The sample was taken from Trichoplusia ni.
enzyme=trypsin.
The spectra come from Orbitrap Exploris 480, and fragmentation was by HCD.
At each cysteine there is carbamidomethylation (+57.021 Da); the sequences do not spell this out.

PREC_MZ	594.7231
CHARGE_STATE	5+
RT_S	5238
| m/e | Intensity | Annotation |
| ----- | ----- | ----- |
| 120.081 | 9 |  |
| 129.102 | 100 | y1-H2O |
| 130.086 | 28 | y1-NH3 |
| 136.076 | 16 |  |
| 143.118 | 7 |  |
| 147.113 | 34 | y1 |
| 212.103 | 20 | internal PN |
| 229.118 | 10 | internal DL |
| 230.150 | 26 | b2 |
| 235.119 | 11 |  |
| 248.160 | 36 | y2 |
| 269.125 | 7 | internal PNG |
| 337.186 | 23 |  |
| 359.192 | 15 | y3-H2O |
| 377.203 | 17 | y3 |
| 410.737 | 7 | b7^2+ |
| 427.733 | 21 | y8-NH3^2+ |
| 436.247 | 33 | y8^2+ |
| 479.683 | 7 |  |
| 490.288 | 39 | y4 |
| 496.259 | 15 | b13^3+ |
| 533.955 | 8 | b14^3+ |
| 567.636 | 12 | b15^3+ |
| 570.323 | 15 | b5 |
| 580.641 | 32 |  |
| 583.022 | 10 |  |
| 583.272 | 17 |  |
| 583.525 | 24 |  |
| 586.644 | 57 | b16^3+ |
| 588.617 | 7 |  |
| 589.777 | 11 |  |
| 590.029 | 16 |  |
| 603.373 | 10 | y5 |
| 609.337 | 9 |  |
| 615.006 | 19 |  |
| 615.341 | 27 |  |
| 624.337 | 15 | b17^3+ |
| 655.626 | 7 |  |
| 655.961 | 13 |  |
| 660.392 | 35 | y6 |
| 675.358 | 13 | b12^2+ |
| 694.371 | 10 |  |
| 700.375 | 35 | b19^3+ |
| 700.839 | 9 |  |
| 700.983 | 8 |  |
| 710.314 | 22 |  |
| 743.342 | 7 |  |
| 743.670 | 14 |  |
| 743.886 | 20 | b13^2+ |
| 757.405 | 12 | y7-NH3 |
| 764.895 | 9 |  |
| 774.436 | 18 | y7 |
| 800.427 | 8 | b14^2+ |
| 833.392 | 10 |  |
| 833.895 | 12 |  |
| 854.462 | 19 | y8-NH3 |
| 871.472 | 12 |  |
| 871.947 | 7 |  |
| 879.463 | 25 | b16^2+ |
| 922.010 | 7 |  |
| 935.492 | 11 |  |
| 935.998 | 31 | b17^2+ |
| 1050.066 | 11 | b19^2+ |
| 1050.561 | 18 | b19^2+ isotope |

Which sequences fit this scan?
TKKPDLHTAEVEHLTGILDPNGLIETK
Assignment confidence: secure

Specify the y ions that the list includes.
y1, y2, y3, y4, y5, y6, y7 and y8.

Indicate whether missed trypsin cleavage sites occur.
1 left uncut: after K2.

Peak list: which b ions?
b2, b5, b7, b12, b13, b14, b15, b16, b17 and b19.

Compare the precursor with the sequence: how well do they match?
Calculation gives m/z 594.7247, hence an error of -2.6 ppm.